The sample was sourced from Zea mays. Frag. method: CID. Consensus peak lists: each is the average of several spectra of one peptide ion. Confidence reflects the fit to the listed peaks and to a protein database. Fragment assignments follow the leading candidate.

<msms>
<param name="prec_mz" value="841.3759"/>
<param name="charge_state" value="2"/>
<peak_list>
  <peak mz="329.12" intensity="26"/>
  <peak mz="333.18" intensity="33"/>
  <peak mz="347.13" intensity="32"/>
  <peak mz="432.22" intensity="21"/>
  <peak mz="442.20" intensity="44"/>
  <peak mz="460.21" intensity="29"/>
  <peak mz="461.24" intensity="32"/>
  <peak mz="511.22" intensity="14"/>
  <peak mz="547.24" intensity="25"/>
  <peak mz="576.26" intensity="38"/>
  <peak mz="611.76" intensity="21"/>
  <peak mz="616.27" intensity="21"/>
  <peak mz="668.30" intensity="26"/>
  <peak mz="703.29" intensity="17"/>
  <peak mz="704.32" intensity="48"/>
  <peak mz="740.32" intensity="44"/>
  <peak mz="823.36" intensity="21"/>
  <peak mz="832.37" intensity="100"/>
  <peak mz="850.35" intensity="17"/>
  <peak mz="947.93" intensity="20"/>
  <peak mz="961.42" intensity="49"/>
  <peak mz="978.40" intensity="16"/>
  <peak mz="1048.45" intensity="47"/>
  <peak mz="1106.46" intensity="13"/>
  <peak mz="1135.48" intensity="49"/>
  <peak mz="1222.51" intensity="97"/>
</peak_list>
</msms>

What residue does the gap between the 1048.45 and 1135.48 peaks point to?
That is a gap of 87.03, so it matches serine (S) (residue mass 87.03).

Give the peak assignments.
b4-H2O (329.12); y3 (333.18); b4 (347.13); a5 (432.22); b5-H2O (442.20); b5 (460.21); y5 (461.24); b6 (547.24); y6 (576.26); y12++ (611.76); b7-H2O (616.27); y13++ (668.30); b8-H2O (703.29); y7 (704.32); y15++ (740.32); y8 (832.37); b9 (850.35); y9 (961.42); b10 (978.40); y10 (1048.45); b11 (1106.46); y11 (1135.48); y12 (1222.51)

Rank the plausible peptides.
  AMGSISSSEQQDGAGTR, secure

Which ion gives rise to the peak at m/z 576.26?
For m/z 576.26, the assignment is y6: the last 6 residues (DGAGTR), charge 1+.

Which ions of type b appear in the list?
b4, b5, b6, b9, b10 and b11.